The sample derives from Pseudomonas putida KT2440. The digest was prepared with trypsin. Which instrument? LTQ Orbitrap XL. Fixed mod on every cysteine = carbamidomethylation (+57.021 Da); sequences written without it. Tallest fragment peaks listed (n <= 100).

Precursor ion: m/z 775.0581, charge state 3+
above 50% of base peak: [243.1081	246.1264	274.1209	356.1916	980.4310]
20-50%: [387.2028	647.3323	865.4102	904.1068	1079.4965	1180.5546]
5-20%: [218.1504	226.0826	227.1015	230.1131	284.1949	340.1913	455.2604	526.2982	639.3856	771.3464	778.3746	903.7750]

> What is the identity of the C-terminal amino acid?
K (lysine).

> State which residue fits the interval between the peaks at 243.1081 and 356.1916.
The peaks are 113.0835 apart, matching leucine or isoleucine (L/I) with residue mass 113.0841.

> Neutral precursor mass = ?
Neutral mass = 3 × (m/z − 1.00728) = 2322.152 Da.

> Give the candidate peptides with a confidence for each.
NQLVALFTQQTVDSMSNVEAK (99%)

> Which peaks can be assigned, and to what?
243.1081: b2
980.4310: y9
356.1916: b3
1079.4965: y10
865.4102: y8
1180.5546: y11
647.3323: y6
526.2982: b5
455.2604: b4
226.0826: b2-NH3
639.3856: b6
284.1949: internal LVA
230.1131: internal TQ
218.1504: y2
778.3746: y7

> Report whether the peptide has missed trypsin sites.
There are none.

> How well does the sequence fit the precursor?
Compared with the calculated m/z (775.0581), the error amounts to 0.0 ppm.

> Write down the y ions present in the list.
y2, y6, y7, y8, y9, y10 and y11.